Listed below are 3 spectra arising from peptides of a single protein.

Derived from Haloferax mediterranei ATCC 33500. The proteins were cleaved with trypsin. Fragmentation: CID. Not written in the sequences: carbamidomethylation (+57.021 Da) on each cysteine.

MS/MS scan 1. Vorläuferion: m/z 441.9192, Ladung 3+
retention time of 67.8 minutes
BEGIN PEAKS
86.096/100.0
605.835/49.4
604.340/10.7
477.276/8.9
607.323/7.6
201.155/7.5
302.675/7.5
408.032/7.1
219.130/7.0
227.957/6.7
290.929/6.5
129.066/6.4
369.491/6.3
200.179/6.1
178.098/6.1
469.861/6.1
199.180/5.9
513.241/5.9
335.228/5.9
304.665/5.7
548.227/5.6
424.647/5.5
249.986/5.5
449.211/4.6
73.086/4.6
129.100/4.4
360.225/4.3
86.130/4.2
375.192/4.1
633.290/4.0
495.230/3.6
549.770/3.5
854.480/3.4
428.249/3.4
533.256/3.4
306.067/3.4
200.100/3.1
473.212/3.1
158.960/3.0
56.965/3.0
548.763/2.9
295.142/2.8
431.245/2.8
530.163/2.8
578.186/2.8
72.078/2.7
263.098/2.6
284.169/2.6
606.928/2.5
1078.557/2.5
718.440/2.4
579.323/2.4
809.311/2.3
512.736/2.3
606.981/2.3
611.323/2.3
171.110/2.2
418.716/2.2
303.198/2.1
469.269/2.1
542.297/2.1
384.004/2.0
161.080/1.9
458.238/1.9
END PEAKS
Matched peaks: y3 +GVK 303.198; y4 +G 360.225; y6 +PF 604.340; y6^2+ 302.675; y8 +HL 854.480; y9^2+ +V 477.276; y12^2+ +GAE 605.835; b2 +IG 171.110; b6 607.323; b11 1078.557; y1-18 129.100; a6 579.323; internal GA 129.066; internal PFGGV 458.238; Imm-V 72.078; Imm-L/I 86.096
Proposed sequence: IGAEVHLPFGGVK
How sure: 99%

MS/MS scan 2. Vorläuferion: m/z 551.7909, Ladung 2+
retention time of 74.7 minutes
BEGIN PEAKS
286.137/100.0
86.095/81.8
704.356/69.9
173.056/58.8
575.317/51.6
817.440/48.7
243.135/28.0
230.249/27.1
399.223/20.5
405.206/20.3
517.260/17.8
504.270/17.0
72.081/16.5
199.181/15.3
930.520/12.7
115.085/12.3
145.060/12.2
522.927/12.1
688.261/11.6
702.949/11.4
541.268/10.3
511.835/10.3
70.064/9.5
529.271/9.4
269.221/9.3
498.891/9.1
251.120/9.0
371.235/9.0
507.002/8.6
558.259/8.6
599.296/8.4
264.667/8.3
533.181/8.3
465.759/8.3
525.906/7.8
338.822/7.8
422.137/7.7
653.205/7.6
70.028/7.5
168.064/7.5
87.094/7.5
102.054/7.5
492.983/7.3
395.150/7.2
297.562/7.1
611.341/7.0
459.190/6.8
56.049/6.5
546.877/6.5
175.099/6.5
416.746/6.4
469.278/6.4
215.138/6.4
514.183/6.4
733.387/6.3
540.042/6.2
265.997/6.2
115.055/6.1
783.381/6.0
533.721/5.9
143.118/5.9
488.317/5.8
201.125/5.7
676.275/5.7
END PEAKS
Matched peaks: y3 +TER 405.206; y4 +V 504.270; y5 +A 575.317; y6 +E 704.356; y7 +I 817.440; y8 +I 930.520; y8^2+ 465.759; b1 +[Carbamyl]-E 173.056; b2 +I 286.137; b3 +I 399.223; b5 +EA 599.296; a1 145.060; a3 371.235; internal IE-28 215.138; internal IE 243.135; Imm-V 72.081; Imm-L/I 86.095; Imm-E 102.054
Proposed sequence: [Carbamyl]-EIIEAVTER
How sure: 90%

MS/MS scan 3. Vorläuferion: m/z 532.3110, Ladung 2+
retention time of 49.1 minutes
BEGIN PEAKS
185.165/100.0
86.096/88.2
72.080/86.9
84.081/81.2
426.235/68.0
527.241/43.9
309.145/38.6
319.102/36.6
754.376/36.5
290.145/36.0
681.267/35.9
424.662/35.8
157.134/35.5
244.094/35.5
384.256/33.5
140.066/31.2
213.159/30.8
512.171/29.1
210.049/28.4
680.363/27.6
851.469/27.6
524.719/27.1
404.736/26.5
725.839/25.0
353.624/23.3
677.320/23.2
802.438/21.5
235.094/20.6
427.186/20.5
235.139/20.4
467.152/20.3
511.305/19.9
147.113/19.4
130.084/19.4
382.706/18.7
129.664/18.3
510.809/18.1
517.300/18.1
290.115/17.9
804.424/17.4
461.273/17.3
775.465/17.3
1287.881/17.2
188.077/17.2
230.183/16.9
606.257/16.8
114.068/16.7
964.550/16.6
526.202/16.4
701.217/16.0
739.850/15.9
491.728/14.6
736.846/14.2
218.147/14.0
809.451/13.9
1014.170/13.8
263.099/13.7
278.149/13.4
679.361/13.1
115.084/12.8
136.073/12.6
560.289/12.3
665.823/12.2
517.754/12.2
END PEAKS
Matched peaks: y1 +K 147.113; y2 +A 218.147; y5 +ADL 517.300; y6 +Y 680.363; y7 +K[Carbamyl] 851.469; y7^2+ 426.235; y8 +L 964.550; b2 +VL 213.159; b3 +K[Carbamyl] 384.256; y1-17 130.084; a2 185.165; Imm-V 72.080; Imm-K-17 84.081; Imm-L/I 86.096; Imm-Y 136.073
Proposed sequence: VLK[Carbamyl]YADLAK
How sure: 90%

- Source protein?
  Aldehyde dehydrogenase (putA, I3R3V2).

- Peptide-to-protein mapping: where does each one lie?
  VLKYADLAK (335-343), IGAEVHLPFGGVK (450-462), EIIEAVTER (473-481).

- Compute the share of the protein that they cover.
  Residue count: 31 covered of 507 total (6%).